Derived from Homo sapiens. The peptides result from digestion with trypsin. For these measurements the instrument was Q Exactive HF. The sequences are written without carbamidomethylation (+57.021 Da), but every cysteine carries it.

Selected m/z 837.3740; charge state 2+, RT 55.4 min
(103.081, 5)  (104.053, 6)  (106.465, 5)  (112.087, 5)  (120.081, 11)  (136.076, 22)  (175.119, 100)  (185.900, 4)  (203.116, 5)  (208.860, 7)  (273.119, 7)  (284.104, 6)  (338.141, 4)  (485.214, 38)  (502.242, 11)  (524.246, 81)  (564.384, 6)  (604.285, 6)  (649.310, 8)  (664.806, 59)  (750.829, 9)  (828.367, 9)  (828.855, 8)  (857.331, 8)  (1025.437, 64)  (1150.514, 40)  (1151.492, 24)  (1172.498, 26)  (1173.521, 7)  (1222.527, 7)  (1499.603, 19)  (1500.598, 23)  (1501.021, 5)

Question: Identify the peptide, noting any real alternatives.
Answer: [Delta:H(2)C(2)]-FGDRFPAMSDAYDR (85%)

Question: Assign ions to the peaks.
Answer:
- 175.119: y1
- 524.246: y4
- 1025.437: y9
- 1172.498: y10
- 664.806: y11(2+)
- 750.829: y13(2+)
- 502.242: b4
- 649.310: b5
- 1150.514: b10
- 273.119: y2-NH3
- 485.214: b4-NH3
- 203.116: a2
- 828.367: precursor-H2O(2+)
- 828.855: precursor-NH3(2+)
- 104.053: immonium M
- 112.087: immonium R-NH3
- 120.081: immonium F
- 136.076: immonium Y

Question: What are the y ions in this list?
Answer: y1, y4, y9, y10, y11 and y13.